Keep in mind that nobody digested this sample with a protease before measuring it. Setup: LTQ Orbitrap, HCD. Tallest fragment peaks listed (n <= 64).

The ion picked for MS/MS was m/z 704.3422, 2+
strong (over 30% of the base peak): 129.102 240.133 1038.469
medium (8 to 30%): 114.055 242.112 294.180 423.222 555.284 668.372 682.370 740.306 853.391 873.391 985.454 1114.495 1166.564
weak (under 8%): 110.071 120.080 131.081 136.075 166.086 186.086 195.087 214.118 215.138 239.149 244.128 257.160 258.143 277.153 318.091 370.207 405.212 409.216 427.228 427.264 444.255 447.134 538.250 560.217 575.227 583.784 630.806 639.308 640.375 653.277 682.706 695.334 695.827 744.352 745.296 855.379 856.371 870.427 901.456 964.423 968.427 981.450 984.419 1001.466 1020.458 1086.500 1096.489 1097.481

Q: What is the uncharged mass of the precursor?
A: The neutral mass is 1406.670 Da, from (m/z − 1.00728) × 2.

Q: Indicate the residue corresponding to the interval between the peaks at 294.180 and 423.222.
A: The gap is 129.042, which matches glutamate (E), residue mass 129.043.

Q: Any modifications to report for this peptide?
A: Modified: yes (acetylation on the N-terminus).

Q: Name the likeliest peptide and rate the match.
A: [Acetyl]-AQKGQLSDDEKF [99%]

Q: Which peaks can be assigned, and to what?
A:
- b1, 114.055
- imm(F), 120.080
- y1, 166.086
- int GQ, 186.086
- a2, 214.118
- int EK-H2O, 240.133
- b2, 242.112
- int QK, 257.160
- int EK, 258.143
- y2-NH3, 277.153
- y2, 294.180
- int SDD, 318.091
- b3, 370.207
- y3-H2O, 405.212
- b4-H2O, 409.216
- y3, 423.222
- b4, 427.228
- int KGQL, 427.264
- int SDDE, 447.134
- y4, 538.250
- b5, 555.284
- y10++, 583.784
- a6, 640.375
- y5, 653.277
- b6, 668.372
- precursor-H2O++, 695.334
- precursor-NH3++, 695.827
- y6, 740.306
- y7, 853.391
- b8, 870.427
- y8-NH3, 964.423
- b9-NH3, 968.427
- y8, 981.450
- b9, 985.454
- y9-H2O, 1020.458
- y9, 1038.469
- a10, 1086.500
- b10-H2O, 1096.489
- b10, 1114.495
- y10, 1166.564

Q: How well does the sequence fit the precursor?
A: Error +1.5 ppm vs. calculated m/z 704.3412.

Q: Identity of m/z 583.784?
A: The ion y10++ accounts for m/z 583.784: the last 10 residues (KGQLSDDEKF), charge 2+.

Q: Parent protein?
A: Myosin-11 (MYH11, P35749), residues 2 to 13.

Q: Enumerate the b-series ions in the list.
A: b1, b2, b3, b4, b5, b6, b8, b9 and b10.